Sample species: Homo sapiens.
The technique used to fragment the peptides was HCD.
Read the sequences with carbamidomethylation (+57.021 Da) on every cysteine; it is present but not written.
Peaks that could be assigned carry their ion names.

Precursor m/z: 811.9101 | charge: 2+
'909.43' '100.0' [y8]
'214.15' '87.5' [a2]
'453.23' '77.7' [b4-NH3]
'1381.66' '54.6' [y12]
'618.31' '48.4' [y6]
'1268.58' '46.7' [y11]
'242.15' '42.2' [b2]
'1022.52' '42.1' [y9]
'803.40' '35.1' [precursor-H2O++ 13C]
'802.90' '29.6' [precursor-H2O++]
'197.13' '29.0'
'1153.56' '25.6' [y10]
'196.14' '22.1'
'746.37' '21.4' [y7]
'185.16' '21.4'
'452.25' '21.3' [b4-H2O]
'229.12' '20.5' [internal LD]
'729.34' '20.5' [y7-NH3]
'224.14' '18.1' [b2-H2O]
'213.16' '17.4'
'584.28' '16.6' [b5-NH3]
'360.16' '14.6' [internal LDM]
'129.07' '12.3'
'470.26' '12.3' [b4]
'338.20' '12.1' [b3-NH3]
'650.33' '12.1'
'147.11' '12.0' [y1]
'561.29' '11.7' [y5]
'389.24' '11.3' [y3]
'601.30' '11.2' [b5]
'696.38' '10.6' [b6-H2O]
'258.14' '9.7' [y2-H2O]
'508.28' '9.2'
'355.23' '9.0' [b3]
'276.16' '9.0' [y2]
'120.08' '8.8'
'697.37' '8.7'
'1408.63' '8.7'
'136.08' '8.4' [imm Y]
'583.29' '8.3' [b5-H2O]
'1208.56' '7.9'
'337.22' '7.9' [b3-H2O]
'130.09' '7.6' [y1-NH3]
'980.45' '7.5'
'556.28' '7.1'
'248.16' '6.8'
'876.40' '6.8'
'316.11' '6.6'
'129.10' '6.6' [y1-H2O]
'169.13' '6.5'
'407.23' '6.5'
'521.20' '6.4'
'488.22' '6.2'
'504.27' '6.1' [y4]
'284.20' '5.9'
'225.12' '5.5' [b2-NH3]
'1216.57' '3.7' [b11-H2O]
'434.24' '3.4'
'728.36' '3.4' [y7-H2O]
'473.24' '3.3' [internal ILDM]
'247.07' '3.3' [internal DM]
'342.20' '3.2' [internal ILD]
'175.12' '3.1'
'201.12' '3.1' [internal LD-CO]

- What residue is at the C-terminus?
  Lysine (K).

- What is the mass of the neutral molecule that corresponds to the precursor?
  1621.806 Da. Working: subtract the proton mass 1.00728 from the m/z, then multiply by 2.

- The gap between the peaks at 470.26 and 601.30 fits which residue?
  gap=131.04; residue=methionine (M); residue mass=131.04

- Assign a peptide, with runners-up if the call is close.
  {"QILDMIYQGGDLEK": "99%"}

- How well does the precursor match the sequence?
  The expected m/z is 811.9084, making the error +2.1 ppm.